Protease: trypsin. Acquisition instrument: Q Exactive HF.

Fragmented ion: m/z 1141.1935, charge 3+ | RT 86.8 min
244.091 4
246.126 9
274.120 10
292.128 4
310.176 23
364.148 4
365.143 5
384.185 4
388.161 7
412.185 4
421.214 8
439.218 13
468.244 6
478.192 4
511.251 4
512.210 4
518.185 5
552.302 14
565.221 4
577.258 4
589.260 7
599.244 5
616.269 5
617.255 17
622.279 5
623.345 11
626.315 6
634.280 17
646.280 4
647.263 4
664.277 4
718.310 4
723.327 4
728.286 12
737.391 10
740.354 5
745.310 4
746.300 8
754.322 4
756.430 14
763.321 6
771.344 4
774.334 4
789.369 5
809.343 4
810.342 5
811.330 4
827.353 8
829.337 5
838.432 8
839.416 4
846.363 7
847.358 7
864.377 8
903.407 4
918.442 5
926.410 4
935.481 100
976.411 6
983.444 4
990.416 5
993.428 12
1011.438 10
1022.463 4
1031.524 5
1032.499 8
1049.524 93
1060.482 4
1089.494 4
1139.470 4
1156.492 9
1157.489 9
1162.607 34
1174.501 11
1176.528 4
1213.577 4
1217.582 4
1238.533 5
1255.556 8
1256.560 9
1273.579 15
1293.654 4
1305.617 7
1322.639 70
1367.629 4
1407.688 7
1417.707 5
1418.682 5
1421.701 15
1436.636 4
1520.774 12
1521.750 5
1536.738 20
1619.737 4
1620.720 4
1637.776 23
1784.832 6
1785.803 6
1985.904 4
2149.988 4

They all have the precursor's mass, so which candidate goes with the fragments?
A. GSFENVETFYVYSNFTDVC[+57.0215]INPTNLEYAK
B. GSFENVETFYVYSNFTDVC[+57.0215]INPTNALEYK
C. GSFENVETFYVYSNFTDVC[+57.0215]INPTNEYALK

Select B (GSFENVETFYVYSNFTDVC[+57.0215]INPTNALEYK). Count of matched b and y ions: 21 for A, 24 for B and 21 for C.

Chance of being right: 99%
Assignments: 310.176 -> y2, 439.218 -> y3, 552.302 -> y4, 623.345 -> y5, 737.391 -> y6, 838.432 -> y7, 935.481 -> y8, 468.244 -> y8^2, 1049.524 -> y9, 1162.607 -> y10, 1322.639 -> y11, 1421.701 -> y12, 1536.738 -> y13, 1637.776 -> y14, 1784.832 -> y15, 1985.904 -> y17, 292.128 -> b3, 634.280 -> b6, 763.321 -> b7, 864.377 -> b8, 1011.438 -> b9, 1174.501 -> b10, 1273.579 -> b11, 1436.636 -> b12, 421.214 -> y3-H2O, 918.442 -> y8-NH3, 1031.524 -> y9-H2O, 1032.499 -> y9-NH3, 1305.617 -> y11-NH3, 274.120 -> b3-H2O, 518.185 -> b5-NH3, 616.269 -> b6-H2O, 617.255 -> b6-NH3, 745.310 -> b7-H2O, 746.300 -> b7-NH3, 846.363 -> b8-H2O, 847.358 -> b8-NH3, 993.428 -> b9-H2O, 1156.492 -> b10-H2O, 1157.489 -> b10-NH3, 1255.556 -> b11-H2O, 1256.560 -> b11-NH3, 983.444 -> a9, 244.091 -> int EN, 364.148 -> int SFE, 365.143 -> int YSN, 384.185 -> int PTNA, 388.161 -> int C[+57.0215]IN, 412.185 -> int TFY, 478.192 -> int SFEN, 511.251 -> int TFYV, 512.210 -> int YSNF, 626.315 -> int PTNALE